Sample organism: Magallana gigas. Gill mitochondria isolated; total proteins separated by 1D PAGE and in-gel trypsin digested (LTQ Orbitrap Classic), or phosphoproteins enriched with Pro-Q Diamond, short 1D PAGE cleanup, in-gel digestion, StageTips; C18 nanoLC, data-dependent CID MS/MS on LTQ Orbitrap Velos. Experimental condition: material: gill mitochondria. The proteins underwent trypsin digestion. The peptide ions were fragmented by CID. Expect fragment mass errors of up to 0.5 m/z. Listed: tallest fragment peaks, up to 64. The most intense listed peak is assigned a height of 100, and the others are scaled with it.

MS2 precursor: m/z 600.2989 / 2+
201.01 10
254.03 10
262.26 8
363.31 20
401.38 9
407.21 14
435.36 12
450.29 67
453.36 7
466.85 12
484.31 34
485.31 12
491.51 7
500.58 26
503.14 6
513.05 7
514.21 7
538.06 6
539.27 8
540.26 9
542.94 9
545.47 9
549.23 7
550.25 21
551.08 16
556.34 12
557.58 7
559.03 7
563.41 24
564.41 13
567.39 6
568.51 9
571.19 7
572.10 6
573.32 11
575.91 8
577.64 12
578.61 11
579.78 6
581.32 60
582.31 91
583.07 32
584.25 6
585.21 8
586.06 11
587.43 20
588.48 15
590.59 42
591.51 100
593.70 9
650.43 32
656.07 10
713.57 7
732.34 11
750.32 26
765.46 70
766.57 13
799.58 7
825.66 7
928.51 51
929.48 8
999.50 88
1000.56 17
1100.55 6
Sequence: VTAYDSLSTSR, very strong
Modifications: none
Formula: C50H82N14O20
Calculated monoisotopic mass: 1198.5830 Da
Mass error: +0.2 ppm
Bonds covered: 9 of 10
Order not fixed by the main ion series: S10-R11
Ions assigned: {"591.51": "p-H2O^2+", "999.50": "y9", "765.46": "y7", "450.29": "y4", "928.51": "y8", "650.43": "y6", "500.58": "y9^2+", "750.32": "b7", "563.41": "y5", "550.25": "b5", "363.31": "y3", "1000.56": "y9 iso1", "407.21": "a4", "766.57": "y7 iso1", "435.36": "b4", "732.34": "b7-H2O", "929.48": "y8 iso1", "262.26": "y2", "1100.55": "y10"}